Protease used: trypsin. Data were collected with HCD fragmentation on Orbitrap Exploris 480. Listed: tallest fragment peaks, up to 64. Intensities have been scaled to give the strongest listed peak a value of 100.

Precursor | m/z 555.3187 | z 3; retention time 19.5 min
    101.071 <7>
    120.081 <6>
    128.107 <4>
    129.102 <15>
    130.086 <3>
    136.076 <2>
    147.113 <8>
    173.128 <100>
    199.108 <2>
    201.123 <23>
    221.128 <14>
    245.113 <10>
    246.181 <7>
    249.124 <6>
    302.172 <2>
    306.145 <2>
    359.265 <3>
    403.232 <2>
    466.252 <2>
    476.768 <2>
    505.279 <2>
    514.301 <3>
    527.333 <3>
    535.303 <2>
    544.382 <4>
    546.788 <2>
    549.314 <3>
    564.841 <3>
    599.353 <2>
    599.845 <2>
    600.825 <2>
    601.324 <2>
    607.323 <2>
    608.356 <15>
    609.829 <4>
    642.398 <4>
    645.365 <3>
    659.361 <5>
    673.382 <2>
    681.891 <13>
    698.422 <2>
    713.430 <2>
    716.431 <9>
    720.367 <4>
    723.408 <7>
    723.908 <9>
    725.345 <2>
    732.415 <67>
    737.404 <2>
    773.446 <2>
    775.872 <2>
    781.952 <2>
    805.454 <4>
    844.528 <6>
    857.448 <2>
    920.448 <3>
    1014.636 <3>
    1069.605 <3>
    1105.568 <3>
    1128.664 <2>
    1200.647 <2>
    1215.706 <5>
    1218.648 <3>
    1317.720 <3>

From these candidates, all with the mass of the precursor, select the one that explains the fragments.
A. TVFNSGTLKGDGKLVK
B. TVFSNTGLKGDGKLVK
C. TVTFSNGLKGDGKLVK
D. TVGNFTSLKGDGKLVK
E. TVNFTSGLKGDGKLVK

TVTFSNGLKGDGKLVK, candidate C.

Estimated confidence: 0.99
Marked peaks: 147.113 y1 | 246.181 y2 | 359.265 y3 | 544.382 y5 | 716.431 y7 | 844.528 y8 | 1014.636 y10 | 1128.664 y11 | 564.841 y11++ | 1215.706 y12 | 608.356 y12++ | 681.891 y13++ | 732.415 y14++ | 781.952 y15++ | 201.123 b2 | 302.172 b3 | 129.102 y1-H2O | 130.086 y1-NH3 | 698.422 y7-H2O | 599.353 y12-H2O++ | 599.845 y12-NH3++ | 673.382 y13-NH3++ | 723.408 y14-H2O++ | 723.908 y14-NH3++ | 466.252 b9-NH3++ | 173.128 a2 | 549.314 precursor-H2O+++ | 221.128 internal TF-CO | 249.124 internal TF | 120.081 immonium F